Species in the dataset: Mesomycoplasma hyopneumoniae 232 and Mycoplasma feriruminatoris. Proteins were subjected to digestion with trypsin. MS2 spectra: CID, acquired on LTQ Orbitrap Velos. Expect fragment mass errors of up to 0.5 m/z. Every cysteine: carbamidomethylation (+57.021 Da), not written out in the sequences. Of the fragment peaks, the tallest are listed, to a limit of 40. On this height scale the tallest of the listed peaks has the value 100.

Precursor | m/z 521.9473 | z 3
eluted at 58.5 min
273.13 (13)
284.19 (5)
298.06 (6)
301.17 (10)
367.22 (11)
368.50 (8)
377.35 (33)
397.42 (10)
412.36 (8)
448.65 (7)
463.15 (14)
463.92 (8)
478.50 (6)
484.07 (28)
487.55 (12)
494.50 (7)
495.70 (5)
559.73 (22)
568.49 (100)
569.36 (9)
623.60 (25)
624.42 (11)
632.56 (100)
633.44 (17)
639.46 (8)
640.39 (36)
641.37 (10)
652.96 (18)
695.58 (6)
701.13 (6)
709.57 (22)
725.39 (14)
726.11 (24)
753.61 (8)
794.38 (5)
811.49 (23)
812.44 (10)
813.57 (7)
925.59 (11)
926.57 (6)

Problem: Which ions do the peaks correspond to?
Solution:
- 640.39: y5
- 753.61: y6 +L
- 377.35: y6²⁺
- 925.59: y8 +GD
- 568.49: y10²⁺ +PI
- 632.56: y11²⁺ +K
- 725.39: y12²⁺ +W
- 484.07: y12³⁺
- 301.17: b2 +NW
- 639.46: b5 +KPI
- 811.49: b7 +GD
- 652.96: b11²⁺
- 709.57: b12²⁺ +L
- 368.50: y6-H2O²⁺
- 623.60: y11-H2O²⁺
- 284.19: b2-NH3
- 412.36: b3-NH3
- 794.38: b7-NH3
- 273.13: a2
- 397.42: y3 or b7-H2O²⁺
- 463.15: b8²⁺ or y8²⁺
- 641.37: y5+i
- 812.44: b7+i
- 926.57: y8+i

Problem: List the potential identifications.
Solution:
  NWKPIGDLNEHLK	secure

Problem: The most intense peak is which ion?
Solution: Ion: y11²⁺. m/z: 632.56. Corresponds to the last 11 residues (KPIGDLNEHLK), charge 2+.

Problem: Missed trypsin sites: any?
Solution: Missed sites: 0.

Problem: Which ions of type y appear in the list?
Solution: y5, y6, y8, y10, y11 and y12.

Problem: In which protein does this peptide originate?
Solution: ATPase dynein-related AAA domain-containing protein (mhp696, Q5ZZL2, Mesomycoplasma hyopneumoniae), residues 54 to 66.